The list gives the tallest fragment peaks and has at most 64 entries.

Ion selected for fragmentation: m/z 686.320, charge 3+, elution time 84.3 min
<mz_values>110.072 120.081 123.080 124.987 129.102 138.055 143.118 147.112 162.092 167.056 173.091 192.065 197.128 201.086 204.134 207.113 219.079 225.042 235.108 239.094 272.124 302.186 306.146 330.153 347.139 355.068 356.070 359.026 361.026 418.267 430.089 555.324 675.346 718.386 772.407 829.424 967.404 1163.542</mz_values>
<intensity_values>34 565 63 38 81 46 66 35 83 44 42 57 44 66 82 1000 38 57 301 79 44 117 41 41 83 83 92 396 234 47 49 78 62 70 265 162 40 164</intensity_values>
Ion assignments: 147.112 is y1; 204.134 is y2; 418.267 is y4; 555.324 is y5; 718.386 is y6; 1163.542 is y10; 235.108 is b2; 306.146 is b3; 129.102 is y1-H2O; 207.113 is a2; 173.091 is internal AE-CO; 201.086 is internal AE; 219.079 is internal AM[+15.9949]; 272.124 is internal AEA; 347.139 is internal AM[+15.9949]Q; 110.072 is imm H; 120.081 is imm F
Possible identities:
1. SFAEAM[+15.9949]QIGC[+57.0215]EVYHTLGK 0.90
Modifications: oxidation on M6 and carbamidomethylation on C10
Formula: C89H137N23O29S2
Cleavages seen: 8 of 17
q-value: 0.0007
From protein: phosphopyruvate hydratase (Q5WQL9)
Species: Phaeodactylum tricornutum
Order not fixed by the main ion series: S1-F2, E4-I8, G9-V12, T15-L16

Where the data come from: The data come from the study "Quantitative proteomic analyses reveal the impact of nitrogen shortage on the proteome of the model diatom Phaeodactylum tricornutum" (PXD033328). Sample source (organism): Phaeodactylum tricornutum. Recorded for this sample: strain: Pt1 CCMP2561; material: cells; time: 7 days. Peptides were produced with trypsin as the protease. Instrument = Q Exactive HF; fragmentation = HCD.